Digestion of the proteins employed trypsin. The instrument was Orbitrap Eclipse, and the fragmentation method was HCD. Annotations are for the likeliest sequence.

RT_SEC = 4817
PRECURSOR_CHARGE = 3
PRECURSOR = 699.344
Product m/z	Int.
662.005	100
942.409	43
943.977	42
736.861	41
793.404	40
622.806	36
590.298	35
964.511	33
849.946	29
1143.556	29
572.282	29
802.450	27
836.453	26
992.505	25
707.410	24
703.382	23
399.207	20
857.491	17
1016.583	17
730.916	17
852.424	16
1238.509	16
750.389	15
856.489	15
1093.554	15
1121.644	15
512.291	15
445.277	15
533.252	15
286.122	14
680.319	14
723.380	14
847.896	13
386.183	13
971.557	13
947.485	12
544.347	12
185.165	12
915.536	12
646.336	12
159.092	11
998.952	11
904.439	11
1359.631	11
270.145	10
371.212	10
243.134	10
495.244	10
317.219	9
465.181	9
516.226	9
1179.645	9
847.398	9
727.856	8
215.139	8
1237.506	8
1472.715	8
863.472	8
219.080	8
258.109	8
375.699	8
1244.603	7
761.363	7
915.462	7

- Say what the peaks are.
  317.219	y3 +AVK
445.277	y4 +Q
544.347	y5 +V
707.410	y6 +Y
836.453	y7 +E
964.511	y8 +Q
1093.554	y9 +E
386.183	b3 +QAW
533.252	b4 +F
646.336	b5 +I
761.363	b6 +D
947.485	y8-NH3
516.226	b4-NH3
159.092	imm W

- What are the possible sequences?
  QAWFIDNQEQEYVQAVK
Estimated confidence: 99%
Likely co-fragmented peptide: IPGMLIIDTPGHESFSNLR (3+, m/z 699.70): b4 399.207, b5 512.291, y6 723.380, y7 852.424, y10 1143.556, y11 1244.603, y12 1359.631, y13 1472.715